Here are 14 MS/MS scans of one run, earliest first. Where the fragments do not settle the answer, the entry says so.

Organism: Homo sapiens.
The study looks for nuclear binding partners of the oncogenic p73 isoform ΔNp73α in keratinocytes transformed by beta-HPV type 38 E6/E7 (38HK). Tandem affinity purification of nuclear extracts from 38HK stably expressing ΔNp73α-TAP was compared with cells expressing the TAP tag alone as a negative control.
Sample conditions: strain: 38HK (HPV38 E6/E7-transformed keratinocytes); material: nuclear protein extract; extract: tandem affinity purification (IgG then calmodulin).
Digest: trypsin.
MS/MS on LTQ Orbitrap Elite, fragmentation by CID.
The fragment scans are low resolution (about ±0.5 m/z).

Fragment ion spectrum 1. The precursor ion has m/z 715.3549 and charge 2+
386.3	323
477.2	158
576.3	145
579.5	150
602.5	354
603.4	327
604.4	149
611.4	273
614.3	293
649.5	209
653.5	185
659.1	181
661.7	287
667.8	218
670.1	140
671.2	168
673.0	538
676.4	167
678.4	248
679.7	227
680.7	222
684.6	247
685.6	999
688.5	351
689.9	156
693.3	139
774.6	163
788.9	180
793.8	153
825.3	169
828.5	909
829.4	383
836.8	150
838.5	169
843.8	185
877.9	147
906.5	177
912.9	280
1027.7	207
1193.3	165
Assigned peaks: none made
Top hit: unassigned

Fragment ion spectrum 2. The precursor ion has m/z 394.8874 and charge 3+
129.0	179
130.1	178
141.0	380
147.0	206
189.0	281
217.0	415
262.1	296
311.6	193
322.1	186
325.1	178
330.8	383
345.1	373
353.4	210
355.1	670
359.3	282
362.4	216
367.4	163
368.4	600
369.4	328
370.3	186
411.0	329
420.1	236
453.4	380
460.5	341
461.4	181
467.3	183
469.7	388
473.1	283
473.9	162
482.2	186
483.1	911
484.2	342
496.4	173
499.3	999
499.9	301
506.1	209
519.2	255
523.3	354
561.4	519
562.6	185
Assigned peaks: 147.0: y1 +K, 345.1: y3 +VV, 460.5: y4 +D, 561.4: y5 +T, 330.8: y6 2+ +V, 499.3: y9 2+ +AEH, 523.3: b4, 262.1: b4 2+, 311.6: b5 2+ +V, 362.4: b6 2+ +T, 420.1: b7 2+ +D, 469.7: b8 2+ +V, 519.2: b9 2+ +V, 353.4: b6-H2O 2+
Top hit: [+57.0215]-KAEHVTDVVK
Assignment confidence: 0.75
Also possible: K[+57.0215]AEHVTDVVK, 0.10
The fragments leave the site open.

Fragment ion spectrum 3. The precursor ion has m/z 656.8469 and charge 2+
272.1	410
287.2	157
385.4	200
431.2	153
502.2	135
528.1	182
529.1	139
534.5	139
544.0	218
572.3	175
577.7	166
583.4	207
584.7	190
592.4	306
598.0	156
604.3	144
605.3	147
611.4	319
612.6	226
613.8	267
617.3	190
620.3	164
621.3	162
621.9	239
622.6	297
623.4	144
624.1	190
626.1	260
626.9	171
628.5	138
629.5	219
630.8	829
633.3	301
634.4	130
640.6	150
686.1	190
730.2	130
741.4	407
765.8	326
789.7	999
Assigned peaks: 272.1: y2 +PR, 385.4: y3 +L, 583.4: y5 +PT, 741.4: y7 +TG, 572.3: b5, 287.2: a3
Top hit: LNSQETGPTLPR
Assignment confidence: 0.55

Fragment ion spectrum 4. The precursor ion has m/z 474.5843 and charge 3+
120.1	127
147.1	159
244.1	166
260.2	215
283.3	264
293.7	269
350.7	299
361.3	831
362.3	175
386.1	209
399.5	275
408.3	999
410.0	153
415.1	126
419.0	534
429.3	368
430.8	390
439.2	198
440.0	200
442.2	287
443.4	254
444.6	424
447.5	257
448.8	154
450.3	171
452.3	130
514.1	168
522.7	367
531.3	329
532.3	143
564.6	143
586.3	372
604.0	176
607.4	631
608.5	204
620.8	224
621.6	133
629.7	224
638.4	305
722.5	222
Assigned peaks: 147.1: y1 +K, 260.2: y2 +L, 361.3: y3 +T, 607.4: y5 +FV, 722.5: y6 +D, 419.0: y7 2+ +N, 386.1: b3 +[+57.0215]-RTA, 586.3: b5 +AE, 293.7: b5 2+, 350.7: b6 2+ +N, 408.3: b7 2+ +D, 531.3: b9 2+ +FV, 638.4: b11 2+ +TL, 439.2: b4-H2O, 429.3: a4, 120.1: immonium F, 362.3: y3 isotope, 608.5: y5 isotope
Top hit: [+57.0215]-RTAAENDFVTLK
Assignment confidence: 0.50
Also possible: RTNAENEFVTIK, 0.05
The fragments do not clearly separate these candidates.

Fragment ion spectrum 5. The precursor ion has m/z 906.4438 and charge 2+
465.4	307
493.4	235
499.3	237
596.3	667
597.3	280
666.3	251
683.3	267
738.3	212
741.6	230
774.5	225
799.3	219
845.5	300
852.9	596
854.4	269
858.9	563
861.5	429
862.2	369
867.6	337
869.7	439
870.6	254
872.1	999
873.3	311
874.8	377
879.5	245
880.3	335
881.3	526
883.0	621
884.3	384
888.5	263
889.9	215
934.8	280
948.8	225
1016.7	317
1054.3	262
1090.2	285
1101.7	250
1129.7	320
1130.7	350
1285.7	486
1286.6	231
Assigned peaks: none made
Top hit: no reliable match

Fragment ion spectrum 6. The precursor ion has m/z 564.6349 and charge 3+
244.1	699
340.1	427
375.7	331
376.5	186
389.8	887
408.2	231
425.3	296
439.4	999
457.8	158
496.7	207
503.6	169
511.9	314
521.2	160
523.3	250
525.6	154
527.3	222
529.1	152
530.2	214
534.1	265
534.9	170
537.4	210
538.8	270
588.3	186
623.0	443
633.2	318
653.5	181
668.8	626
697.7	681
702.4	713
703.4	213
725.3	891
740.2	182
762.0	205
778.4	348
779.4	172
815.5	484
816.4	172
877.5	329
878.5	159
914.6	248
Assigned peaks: 244.1: y2 +PK, 588.3: y5 +C[+57.0215]AI, 702.4: y6 +N, 815.5: y7 +I, 408.2: y7 2+, 914.6: y8 +V, 457.8: y8 2+, 697.7: y12 2+, 340.1: b5 2+, 778.4: b6 +V, 389.8: b6 2+, 877.5: b7 +V, 439.4: b7 2+, 633.2: b10 2+ +INC[+57.0215], 668.8: b11 2+ +A, 725.3: b12 2+ +I, 523.3: a4, 703.4: y6 isotope, 779.4: b6 isotope, 816.4: y7 isotope, 878.5: b7 isotope
Top hit: [+57.0215]-IQDHQVVINC[+57.0215]AIPK
Assignment confidence: 0.40
Also possible: IQDH[+57.0215]QVVINC[+57.0215]AIPK, 0.15
The fragments leave the site open.

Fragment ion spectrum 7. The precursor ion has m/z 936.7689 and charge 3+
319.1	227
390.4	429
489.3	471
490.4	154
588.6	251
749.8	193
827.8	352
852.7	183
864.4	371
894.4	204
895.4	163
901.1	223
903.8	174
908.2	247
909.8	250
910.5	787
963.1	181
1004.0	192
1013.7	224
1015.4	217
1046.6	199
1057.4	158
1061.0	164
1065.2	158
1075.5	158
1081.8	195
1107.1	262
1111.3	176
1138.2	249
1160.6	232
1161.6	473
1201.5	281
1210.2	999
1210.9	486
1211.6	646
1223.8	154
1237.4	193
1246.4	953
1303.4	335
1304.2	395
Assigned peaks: 319.1: y3 +N[+0.9840]GK, 390.4: y4 +A, 489.3: y5 +V, 588.6: y6 +V, 1107.1: y22 2+, 749.8: b15 2+, 1111.3: b22 2+, 1160.6: b23 2+ +V, 1210.2: b24 2+ +V, 1303.4: b26 2+ +AN[+0.9840], 490.4: y5 isotope
Top hit: THSQAASLTTAEDLASSC[+57.0215]SSNTVVAN[+0.9840]GK
Assignment confidence: 0.45
Also possible: THSQ[+0.9840]AASLTTAEDLASSC[+57.0215]SSNTVVANGK, 0.05
The fragments leave the site open.

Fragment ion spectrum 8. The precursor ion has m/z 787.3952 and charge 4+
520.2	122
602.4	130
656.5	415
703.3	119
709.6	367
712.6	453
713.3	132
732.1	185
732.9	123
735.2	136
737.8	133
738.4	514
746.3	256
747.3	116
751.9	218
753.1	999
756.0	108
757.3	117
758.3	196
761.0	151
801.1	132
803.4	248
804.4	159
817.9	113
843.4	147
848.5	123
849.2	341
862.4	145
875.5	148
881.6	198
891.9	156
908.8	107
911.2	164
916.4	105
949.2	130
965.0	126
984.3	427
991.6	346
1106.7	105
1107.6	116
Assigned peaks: 602.4: y5, 746.3: y7 +GS, 803.4: y8 +G, 916.4: y9 +I, 737.8: y15 2+, 965.0: b18 2+, 991.6: b29 3+, 1106.7: b21-H2O 2+, 849.2: y25 3+ or b25 3+, 747.3: y7 isotope, 804.4: y8 isotope
Top hit: QGHDYSTAQQLLRSSNAATISIGGSGELQR via the M+1 peak
Assignment confidence: 0.85
Calculated mass: 3144.5548 Da

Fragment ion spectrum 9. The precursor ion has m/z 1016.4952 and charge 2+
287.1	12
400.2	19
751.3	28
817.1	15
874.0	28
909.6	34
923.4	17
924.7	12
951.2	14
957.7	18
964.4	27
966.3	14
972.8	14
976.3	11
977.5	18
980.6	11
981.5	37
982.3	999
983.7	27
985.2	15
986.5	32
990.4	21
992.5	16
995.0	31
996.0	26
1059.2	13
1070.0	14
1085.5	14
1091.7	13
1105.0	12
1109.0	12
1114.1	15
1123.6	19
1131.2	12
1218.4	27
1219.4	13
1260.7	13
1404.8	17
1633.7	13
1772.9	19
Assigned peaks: 751.3: y7, 909.6: b9, 1772.9: b18
Top hit: [+43.0058]-GSVILDSGHLSTASSSDDLK
Assignment confidence: 0.40

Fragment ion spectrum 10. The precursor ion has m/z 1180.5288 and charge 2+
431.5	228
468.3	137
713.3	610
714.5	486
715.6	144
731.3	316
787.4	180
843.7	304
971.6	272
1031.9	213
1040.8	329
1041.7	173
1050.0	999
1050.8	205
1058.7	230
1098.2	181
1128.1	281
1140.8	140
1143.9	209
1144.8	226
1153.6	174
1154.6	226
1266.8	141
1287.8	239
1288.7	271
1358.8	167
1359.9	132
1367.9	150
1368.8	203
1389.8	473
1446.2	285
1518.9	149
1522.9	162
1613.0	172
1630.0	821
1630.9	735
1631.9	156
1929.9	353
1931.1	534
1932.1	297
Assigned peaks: 431.5: y4, 843.7: y8, 971.6: y9 +K, 1143.9: y11 +GD, 1287.8: y13 +GS, 1358.8: y14 +A, 1630.0: y17 +PSS, 1058.7: y22 2+, 731.3: b7, 1389.8: b15, 1929.9: b20, 1098.2: b23 2+ +PAP, 1613.0: y17-NH3, 713.3: b7-H2O, 1359.9: y14 isotope, 1630.9: y17 isotope
Top hit: EN[+0.9840]GSDNLPSSAGSGDKPLSDPAPF
Assignment confidence: 0.80
Also possible: ENGSDN[+0.9840]LPSSAGSGDKPLSDPAPF, 0.10
The fragments leave the site open.

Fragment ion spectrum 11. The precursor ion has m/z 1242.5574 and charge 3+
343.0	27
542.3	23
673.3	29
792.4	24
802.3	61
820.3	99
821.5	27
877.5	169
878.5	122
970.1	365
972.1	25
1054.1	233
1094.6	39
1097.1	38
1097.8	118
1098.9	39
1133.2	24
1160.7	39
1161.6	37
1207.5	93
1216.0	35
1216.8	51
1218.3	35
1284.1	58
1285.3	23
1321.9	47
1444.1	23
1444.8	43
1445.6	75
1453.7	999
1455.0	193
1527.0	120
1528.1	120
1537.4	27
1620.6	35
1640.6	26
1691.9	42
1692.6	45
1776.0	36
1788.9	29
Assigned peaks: 343.0: y3 +PAR, 877.5: y18 2+, 970.1: y20 2+ +PS, 1054.1: y22 2+ +PA, 1097.8: y23 2+ +S, 1453.7: y29 2+, 1527.0: y30 2+ +F, 1094.6: y32 3+ +DL, 673.3: b6, 820.3: b7 +F, 1160.7: b10 +PNE, 1640.6: y17-NH3, 1444.8: y29-H2O 2+, 542.3: b5-H2O, 802.3: b7-H2O, 792.4: a7, 821.5: b7 isotope
Top hit: DTLDDLFPNEDEQSPAPSPGGGDVSGQ[+0.9840]HGGYEIPAR
Assignment confidence: 0.50

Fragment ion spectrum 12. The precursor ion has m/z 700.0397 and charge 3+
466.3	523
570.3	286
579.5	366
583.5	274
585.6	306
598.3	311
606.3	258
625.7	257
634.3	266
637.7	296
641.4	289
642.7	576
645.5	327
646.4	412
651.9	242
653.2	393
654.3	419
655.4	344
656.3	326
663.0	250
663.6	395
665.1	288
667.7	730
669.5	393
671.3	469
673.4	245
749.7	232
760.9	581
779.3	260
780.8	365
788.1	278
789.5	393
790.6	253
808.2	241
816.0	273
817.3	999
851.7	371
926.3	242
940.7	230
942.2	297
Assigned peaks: 466.3: y3 +YQR, 789.5: y6 +PLI, 817.3: b18 2+, 570.3: a8, 598.3: b8 or b14 2+, 808.2: y15 2+ or b18-H2O 2+, 790.6: y6 isotope
Top hit: [+57.0215]-VGGGGVGGGLLENANPLIYQR
Assignment confidence: 0.35

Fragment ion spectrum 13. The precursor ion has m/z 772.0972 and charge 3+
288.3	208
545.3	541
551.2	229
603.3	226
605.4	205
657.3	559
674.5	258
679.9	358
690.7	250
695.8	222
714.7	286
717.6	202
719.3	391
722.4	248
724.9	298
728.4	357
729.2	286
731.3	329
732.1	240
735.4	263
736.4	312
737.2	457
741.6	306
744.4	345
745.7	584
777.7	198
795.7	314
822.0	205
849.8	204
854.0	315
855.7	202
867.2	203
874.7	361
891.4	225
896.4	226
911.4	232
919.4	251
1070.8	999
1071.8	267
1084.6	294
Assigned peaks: 288.3: y2 +IR, 545.3: y4 +EQ, 674.5: y5 +E, 874.7: y7 +LS, 551.2: y9 2+ +VQ, 855.7: y14 2+, 605.4: b5, 1084.6: b9, 657.3: b11 2+ +EV, 1070.8: b18 2+, 777.7: y13 2+ or b13 2+
Top hit: [+43.0058]-LFTTVRPLIEVQLSEEQIR
Assignment confidence: 0.85
Calculated mass: 2313.2692 Da
Precursor mass error: +0.2 ppm

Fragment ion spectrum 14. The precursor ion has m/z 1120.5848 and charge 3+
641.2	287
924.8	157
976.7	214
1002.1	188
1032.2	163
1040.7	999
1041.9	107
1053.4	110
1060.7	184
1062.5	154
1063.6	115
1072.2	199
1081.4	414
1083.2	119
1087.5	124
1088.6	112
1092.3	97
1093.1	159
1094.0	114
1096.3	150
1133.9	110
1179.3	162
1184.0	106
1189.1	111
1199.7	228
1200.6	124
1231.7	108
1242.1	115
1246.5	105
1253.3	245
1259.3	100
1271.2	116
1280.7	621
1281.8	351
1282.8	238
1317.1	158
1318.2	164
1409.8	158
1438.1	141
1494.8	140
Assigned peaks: 1280.7: y11, 641.2: y11 2+, 1409.8: y12 +E, 1002.1: y17 2+, 1081.4: y19 2+ +GT, 1253.3: y22 2+ +MNV, 1317.1: y23 2+ +Q, 1438.1: y25 2+ +LQ, 1494.8: y26 2+ +L, 1199.7: b9, 1040.7: b17 2+, 1200.6: b9 isotope, 1281.8: y11 isotope
Top hit: [+57.0215]-WELLQQMNVGTRPINLEPIFQGYIDSLK
Assignment confidence: 0.30